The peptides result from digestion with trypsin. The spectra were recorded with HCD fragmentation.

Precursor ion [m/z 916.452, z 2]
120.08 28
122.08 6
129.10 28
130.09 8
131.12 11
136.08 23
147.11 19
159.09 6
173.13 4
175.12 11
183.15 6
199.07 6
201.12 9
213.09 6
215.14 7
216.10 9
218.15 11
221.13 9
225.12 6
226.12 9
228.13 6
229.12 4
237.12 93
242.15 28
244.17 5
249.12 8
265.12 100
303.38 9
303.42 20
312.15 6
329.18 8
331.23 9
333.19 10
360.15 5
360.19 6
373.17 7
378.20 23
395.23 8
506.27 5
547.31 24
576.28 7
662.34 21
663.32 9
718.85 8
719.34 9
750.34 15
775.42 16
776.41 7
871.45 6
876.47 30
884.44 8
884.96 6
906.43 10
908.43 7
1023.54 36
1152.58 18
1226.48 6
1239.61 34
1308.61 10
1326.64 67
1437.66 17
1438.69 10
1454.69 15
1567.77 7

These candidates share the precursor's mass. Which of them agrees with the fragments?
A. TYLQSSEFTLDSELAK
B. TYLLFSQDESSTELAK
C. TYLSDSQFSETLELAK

A.

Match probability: 99%
Fragment matches: 120.08 immonium F, 129.10 y1-H2O+, 130.09 y1-NH3+, 136.08 immonium Y, 147.11 y1+, 201.12 y2-NH3+, 215.14 int TL, 216.10 int QS, 218.15 y2+, 221.13 int FT-CO, 229.12 int LD, 237.12 a2+, 242.15 int LQ, 249.12 int FT, 265.12 b2+, 329.18 int LQS, 331.23 y3+, 360.19 b3-H2O+, 378.20 b3+, 506.27 b4+, 547.31 y5+, 662.34 y6+, 718.85 y13-H2O++, 719.34 y13-NH3++, 775.42 y7+, 876.47 y8+, 1023.54 y9+, 1152.58 y10+, 1239.61 y11+, 1326.64 y12+, 1437.66 y13-NH3+, 1454.69 y13+, 1567.77 y14+